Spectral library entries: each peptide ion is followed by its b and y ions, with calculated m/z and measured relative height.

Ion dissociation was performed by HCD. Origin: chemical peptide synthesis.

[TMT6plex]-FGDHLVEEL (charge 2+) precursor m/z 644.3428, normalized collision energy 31
132.102;100 <y1>
261.145;60 <y2>
343.677;839 <b4++>
390.187;30 <y3>
400.219;999 <b5++>
449.753;440 <b6++>
489.255;20 <y4>
514.274;659 <b7++>
549.287;190 <b3>
578.795;549 <b8++>
686.346;500 <b4>
799.430;230 <b5>
898.498;160 <b6>
1027.541;30 <b7>

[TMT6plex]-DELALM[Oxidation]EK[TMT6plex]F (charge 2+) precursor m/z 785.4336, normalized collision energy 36
345.197;434 <b1>
474.240;695 <b2>
523.344;348 <y2>
587.324;608 <b3>
652.387;304 <y3>
658.361;999 <b4>
702.894;43 <b8++>
799.422;43 <y4>
912.506;43 <y5>
983.543;261 <y6>
1047.523;43 <b7>

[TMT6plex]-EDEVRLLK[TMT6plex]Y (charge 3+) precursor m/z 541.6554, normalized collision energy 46
182.081;30 <y1>
359.213;180 <b1>
429.730;140 <b5++>
461.308;20 <y5++>
474.240;999 <b2>
486.272;20 <b6++>
510.842;150 <y6++>
539.339;360 <y2>
542.814;20 <b7++>
575.363;40 <y7++>
603.282;969 <b3>
632.877;40 <y8++>
652.423;300 <y3>
702.351;210 <b4>
765.507;180 <y4>
1084.620;30 <b7>

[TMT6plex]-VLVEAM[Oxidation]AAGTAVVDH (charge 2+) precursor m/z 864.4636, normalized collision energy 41
156.077;999 <y1>
271.104;460 <y2>
329.239;410 <b1>
370.172;160 <y3>
442.323;420 <b2>
469.241;40 <y4>
540.278;20 <y5>
541.391;350 <b3>
670.434;509 <b4>
741.471;549 <b5>
888.506;100 <b6>
959.543;80 <b7>
1030.580;30 <b8>

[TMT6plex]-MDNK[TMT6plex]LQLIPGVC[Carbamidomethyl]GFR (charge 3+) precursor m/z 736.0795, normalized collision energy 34
175.119;180 <y1>
322.187;10 <y2>
361.211;70 <b1>
379.209;40 <y3>
396.695;140 <y7++>
474.273;170 <b4++>
476.238;290 <b2>
530.815;220 <b5++>
539.240;40 <y4>
590.281;60 <b3>
594.844;859 <b6++>
651.386;999 <b7++>
695.329;60 <y6>
707.928;879 <b8++>
784.965;50 <b10++>
792.382;849 <y7>
808.979;20 <y12++>
834.500;20 <b11++>
866.000;170 <y13++>
905.466;110 <y8>
914.515;20 <b12++>
923.514;50 <y14++>
943.026;10 <b13++>
1016.560;40 <b14++>
1018.550;100 <y9>
1060.623;10 <b5>
1146.609;60 <y10>
1188.681;20 <b6>
1301.765;10 <b7>
1414.849;20 <b8>

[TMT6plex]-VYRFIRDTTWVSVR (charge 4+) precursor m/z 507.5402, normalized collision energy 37
175.119;823 <y1>
230.648;59 <y4++>
274.187;147 <y2>
323.687;29 <y5++>
324.705;235 <b3++>
329.239;118 <b1>
355.557;59 <b6+++>
361.219;999 <y3>
393.899;793 <b7+++>
427.582;88 <b8+++>
454.781;59 <b5++>
460.288;911 <y4>
523.291;235 <b10+++>
556.314;235 <b11+++>
566.974;29 <y13+++>
585.324;294 <b12+++>
590.345;59 <b7++>
616.841;59 <y10++>
618.347;176 <b13+++>
646.367;441 <y5>
690.375;235 <y11++>
747.415;118 <y6>
784.433;88 <b10++>
833.967;29 <b11++>
848.462;176 <y7>
877.483;59 <b12++>

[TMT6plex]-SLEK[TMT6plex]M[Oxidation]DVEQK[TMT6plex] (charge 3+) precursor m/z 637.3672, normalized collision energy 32
376.276;143 <y1>
504.334;285 <y2>
559.329;143 <b3>
589.828;999 <b6++>
633.377;285 <y3>
703.884;143 <b8++>
732.445;856 <y4>
847.472;143 <y5>

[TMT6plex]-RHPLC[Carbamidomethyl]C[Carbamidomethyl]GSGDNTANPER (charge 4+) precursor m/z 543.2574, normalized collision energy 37
175.119;290 <y1>
201.111;120 <y3++>
258.132;10 <y4++>
262.169;20 <b2++>
304.162;70 <y2>
310.695;10 <b3++>
367.237;60 <b4++>
386.271;80 <b1>
399.865;20 <b8+++>
401.214;659 <y3>
447.253;100 <b5++>
457.215;20 <b10+++>
515.257;789 <y4>
523.330;40 <b2>
527.268;70 <b6++>
528.912;40 <b12+++>
555.779;230 <b7++>
586.294;470 <y5>
599.295;200 <b8++>
627.805;270 <b9++>
685.319;999 <b10++>
687.342;70 <y6>
733.467;30 <b4>
742.340;679 <b11++>
792.864;40 <b12++>
801.385;30 <y7>
828.383;20 <b13++>

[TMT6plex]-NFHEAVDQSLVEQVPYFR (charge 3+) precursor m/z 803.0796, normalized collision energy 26
175.119;90 <y1>
291.655;20 <y4++>
314.674;40 <b3++>
322.187;30 <y2>
379.195;350 <b4++>
405.219;20 <y6++>
414.714;549 <b5++>
464.248;270 <b6++>
491.282;50 <b2>
521.761;619 <b7++>
582.303;999 <y4>
585.791;589 <b8++>
628.340;110 <b3>
629.307;809 <b9++>
681.372;260 <y5>
683.362;40 <y11++>
685.849;500 <b10++>
735.383;470 <b11++>
757.383;80 <b4>
799.904;350 <b12++>
809.430;310 <y6>
828.420;100 <b5>
863.934;360 <b13++>
913.468;220 <b14++>
927.489;110 <b6>
938.473;639 <y7>
1037.542;519 <y8>
1042.516;110 <b7>
1043.526;80 <b16++>
1150.625;140 <y9>
1237.658;140 <y10>
1365.716;50 <y11>
1480.743;50 <y12>

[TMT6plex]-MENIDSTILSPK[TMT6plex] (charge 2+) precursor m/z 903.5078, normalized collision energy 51
361.211;919 <b1>
376.276;470 <y1>
473.328;490 <y2>
490.253;999 <b2>
560.361;70 <y3>
604.296;939 <b3>
717.380;170 <b4>
832.407;689 <b5>
919.439;180 <b6>
1020.487;40 <b7>